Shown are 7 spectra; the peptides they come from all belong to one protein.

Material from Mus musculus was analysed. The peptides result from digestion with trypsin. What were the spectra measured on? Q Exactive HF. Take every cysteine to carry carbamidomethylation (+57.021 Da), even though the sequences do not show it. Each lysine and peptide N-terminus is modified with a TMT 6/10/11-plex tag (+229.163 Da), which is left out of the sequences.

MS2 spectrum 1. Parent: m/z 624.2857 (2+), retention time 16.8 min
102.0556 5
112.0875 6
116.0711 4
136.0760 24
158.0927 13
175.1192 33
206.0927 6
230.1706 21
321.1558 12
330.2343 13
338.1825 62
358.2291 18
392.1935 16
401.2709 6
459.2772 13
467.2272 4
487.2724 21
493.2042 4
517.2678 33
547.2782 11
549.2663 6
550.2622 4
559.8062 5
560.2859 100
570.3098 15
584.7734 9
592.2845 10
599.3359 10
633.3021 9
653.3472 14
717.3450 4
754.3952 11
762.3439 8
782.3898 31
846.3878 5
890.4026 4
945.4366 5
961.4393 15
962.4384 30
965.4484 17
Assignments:
102.0556	Imm-E
112.0875	Imm-R-17
136.0760	Imm-Y
158.0927	y1-17
175.1192	y1
230.1706	whole tag
321.1558	y2-17
330.2343	a1
338.1825	y2
358.2291	b1
459.2772	a2
467.2272	y3
487.2724	b2
550.2622	y4-64
570.3098	b3-64
592.2845	precursor-64^2+
717.3450	b4-64
846.3878	b5-64
Candidate: QEM[Oxidation]M[Oxidation]EYR - 0.99

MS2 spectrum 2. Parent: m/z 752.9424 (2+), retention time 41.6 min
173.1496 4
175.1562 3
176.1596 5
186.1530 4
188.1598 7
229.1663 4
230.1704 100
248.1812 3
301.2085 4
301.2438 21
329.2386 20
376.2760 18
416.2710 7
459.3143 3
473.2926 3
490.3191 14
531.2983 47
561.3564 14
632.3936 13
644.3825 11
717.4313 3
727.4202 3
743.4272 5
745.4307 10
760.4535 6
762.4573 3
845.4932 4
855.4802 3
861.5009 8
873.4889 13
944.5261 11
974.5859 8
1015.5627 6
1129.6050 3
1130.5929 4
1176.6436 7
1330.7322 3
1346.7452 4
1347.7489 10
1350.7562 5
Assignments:
230.1704	whole tag
301.2438	a1
329.2386	b1
376.2760	y1
416.2710	b2
473.2926	y2-17
490.3191	y2
531.2983	b3
561.3564	y3
632.3936	y4
644.3825	b4
717.4313	a5
727.4202	b5-18
743.4272	y5-17
745.4307	b5
760.4535	y5
845.4932	a6
855.4802	b6-18
861.5009	y6
873.4889	b6
944.5261	b7
974.5859	y7
1015.5627	b8
1129.6050	b9
1176.6436	y9
Candidate: VSDLTQAANK - 0.99

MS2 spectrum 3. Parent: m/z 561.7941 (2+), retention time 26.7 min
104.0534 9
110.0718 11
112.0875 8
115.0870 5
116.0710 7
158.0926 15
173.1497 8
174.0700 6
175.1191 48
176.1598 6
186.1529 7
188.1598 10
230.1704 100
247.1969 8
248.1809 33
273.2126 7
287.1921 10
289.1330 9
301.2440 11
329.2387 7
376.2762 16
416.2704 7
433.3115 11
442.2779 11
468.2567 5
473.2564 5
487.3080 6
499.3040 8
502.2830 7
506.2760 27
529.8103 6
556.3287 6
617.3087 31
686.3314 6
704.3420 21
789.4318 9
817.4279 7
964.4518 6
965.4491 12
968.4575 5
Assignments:
104.0534	Imm-M
112.0875	Imm-R-17
158.0926	y1-17
175.1191	y1
230.1704	whole tag
287.1921	b1
289.1330	y2-17
502.2830	b3
506.2760	y4
617.3087	b4
686.3314	b5-18
704.3420	b5
789.4318	a6
817.4279	b6
Candidate: GTNDSLMR - 0.99

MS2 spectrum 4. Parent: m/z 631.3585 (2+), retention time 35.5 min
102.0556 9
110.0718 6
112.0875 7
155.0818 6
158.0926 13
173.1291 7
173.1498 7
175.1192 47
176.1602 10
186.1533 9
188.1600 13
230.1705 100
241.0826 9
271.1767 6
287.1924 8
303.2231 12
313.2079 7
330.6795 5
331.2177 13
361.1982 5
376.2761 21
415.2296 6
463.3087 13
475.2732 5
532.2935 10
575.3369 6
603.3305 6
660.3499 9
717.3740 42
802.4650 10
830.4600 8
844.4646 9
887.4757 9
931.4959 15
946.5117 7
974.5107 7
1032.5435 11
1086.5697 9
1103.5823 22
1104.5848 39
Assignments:
112.0875	Imm-R-17
158.0926	y1-17
175.1192	y1
230.1705	whole tag
271.1767	y2-17
303.2231	a1
331.2177	b1
415.2296	y4-17
475.2732	b3
532.2935	b4
575.3369	a5
603.3305	b5
660.3499	b6
717.3740	b7
802.4650	a8
830.4600	b8
844.4646	y10
887.4757	b9
931.4959	y11
946.5117	a10
974.5107	b10
Candidate: TSGGAGGLGSLR - 0.99

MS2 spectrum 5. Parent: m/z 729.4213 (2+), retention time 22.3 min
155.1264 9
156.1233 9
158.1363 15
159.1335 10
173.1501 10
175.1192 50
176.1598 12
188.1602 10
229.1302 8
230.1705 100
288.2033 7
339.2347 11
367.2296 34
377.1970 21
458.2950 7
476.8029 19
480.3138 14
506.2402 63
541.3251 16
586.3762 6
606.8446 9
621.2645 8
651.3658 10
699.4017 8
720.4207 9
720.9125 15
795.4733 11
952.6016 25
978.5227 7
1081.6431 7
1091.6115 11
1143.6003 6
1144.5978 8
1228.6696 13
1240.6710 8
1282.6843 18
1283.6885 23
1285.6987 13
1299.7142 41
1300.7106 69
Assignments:
175.1192	y1
229.1302	y2-17
230.1705	whole tag
339.2347	a1
367.2296	b1
377.1970	y3
476.8029	b4^2+
480.3138	b2
506.2402	y4
541.3251	b5^2+
586.3762	LKD internal
606.8446	b6^2+
621.2645	y5
720.4207	precursor-18^2+
720.9125	precursor-17^2+
952.6016	b4
978.5227	y6
1081.6431	b5
1091.6115	y7
Candidate: HLKDEMAR - 0.99

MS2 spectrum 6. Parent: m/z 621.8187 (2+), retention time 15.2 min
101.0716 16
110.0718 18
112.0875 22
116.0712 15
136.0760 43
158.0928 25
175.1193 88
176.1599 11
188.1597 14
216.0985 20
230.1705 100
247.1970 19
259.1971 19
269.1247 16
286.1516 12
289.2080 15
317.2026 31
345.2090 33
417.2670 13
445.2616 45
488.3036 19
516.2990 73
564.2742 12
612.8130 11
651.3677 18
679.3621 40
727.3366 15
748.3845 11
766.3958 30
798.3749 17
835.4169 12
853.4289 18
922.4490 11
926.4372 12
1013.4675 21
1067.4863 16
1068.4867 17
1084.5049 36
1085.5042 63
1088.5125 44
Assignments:
101.0716	Imm-Q
112.0875	Imm-R-17
136.0760	Imm-Y
158.0928	y1-17
175.1193	y1
216.0985	SQ internal
230.1705	whole tag
286.1516	y2-17
289.2080	a1
317.2026	b1
417.2670	a2
445.2616	b2
488.3036	a3
516.2990	b3
564.2742	y5
612.8130	precursor-18^2+
651.3677	a4
679.3621	b4
727.3366	y6
748.3845	b5-18
766.3958	b5
798.3749	y7
835.4169	b6-18
853.4289	b6
922.4490	b7-18
926.4372	y8
Candidate: SQAYSSSQR - 0.99

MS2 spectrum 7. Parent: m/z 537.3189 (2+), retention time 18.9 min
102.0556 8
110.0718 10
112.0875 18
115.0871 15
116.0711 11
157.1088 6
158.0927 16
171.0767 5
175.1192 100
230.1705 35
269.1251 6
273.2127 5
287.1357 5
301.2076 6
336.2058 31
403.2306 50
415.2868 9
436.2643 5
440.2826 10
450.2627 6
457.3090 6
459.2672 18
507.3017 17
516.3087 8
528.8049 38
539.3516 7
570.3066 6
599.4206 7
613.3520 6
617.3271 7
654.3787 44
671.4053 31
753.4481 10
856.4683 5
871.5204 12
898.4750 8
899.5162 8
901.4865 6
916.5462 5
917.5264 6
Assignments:
102.0556	Imm-E
112.0875	Imm-R-17
157.1088	y1-18
158.0927	y1-17
175.1192	y1
230.1705	whole tag
273.2127	a1
287.1357	y2-17
301.2076	b1
336.2058	b4^2+
403.2306	y3
440.2826	b2-17
450.2627	b6^2+
457.3090	b2
528.8049	precursor-17^2+
539.3516	b3-17
617.3271	y5
654.3787	b4-17
671.4053	b4
753.4481	b5-17
871.5204	a6
899.5162	b6
Candidate: ARVDVER - 0.95

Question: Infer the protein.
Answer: Desmin (Des, P31001).

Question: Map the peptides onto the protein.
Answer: SQAYSSSQR (2-10), TSGGAGGLGSLR (59-70), ARVDVER (173-179), VSDLTQAANK (299-308), QEMMEYR (318-324), GTNDSLMR (339-346), HLKDEMAR (375-382).

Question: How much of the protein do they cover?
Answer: Of the 469 residues in the protein, the peptides cover 61, or 13%.